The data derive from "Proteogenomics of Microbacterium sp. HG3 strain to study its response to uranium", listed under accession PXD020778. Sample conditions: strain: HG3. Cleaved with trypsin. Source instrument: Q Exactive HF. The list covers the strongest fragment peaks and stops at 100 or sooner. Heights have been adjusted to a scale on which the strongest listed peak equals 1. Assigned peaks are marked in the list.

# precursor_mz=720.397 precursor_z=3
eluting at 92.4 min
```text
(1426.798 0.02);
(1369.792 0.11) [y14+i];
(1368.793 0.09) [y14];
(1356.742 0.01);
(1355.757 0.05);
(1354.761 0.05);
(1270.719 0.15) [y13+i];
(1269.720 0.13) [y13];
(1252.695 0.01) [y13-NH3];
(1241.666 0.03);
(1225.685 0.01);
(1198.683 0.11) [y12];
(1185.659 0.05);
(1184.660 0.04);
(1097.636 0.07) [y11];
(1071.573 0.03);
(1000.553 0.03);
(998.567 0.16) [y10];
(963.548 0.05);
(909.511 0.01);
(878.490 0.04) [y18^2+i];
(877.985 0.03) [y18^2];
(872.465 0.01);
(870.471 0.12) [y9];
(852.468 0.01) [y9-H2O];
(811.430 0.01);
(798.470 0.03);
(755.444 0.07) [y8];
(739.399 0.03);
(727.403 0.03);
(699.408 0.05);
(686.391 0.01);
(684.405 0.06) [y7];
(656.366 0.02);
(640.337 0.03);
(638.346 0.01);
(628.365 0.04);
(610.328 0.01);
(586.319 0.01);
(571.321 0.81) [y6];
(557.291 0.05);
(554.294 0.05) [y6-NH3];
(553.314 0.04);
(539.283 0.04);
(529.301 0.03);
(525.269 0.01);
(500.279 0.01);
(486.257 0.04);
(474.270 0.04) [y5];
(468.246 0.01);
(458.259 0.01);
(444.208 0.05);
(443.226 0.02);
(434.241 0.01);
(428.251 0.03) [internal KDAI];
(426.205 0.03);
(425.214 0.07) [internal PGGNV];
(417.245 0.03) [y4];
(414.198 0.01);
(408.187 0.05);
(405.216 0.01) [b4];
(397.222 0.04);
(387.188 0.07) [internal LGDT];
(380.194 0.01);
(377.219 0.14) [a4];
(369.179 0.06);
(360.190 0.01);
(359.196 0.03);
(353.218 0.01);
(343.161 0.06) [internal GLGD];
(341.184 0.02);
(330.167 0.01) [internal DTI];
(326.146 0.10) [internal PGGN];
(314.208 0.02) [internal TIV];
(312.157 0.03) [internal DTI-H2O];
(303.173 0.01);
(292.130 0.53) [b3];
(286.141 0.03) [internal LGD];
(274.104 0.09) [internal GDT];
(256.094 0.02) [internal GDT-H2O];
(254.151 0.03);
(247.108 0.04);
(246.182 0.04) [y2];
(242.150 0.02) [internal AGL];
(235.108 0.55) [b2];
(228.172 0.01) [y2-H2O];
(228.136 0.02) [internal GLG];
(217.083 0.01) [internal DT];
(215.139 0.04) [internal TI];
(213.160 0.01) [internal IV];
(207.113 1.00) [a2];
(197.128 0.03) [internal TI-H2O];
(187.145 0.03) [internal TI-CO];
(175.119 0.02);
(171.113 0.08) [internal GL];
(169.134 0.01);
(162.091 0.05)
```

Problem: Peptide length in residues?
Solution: Number of residues: 22.

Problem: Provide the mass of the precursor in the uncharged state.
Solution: 2158.169 Da, where the mass equals 3 times (m/z − 1.00728).

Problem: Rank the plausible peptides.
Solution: YAGLGDTIVATVKDAIPGGNVK [very high]

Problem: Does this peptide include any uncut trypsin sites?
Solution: Missed cleavages: 1; C-terminal to K13.

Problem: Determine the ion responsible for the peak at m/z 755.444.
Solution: m/z 755.444 is identified as y8, representing the last 8 residues (AIPGGNVK), charge 1+.

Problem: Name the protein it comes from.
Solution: 50S ribosomal protein L14 (rplN, A0ACD4B3V3, Microbacterium maritypicum), residues 32 to 53.

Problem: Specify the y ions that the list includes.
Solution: y2, y4, y5, y6, y7, y8, y9, y10, y11, y12, y13, y14 and y18.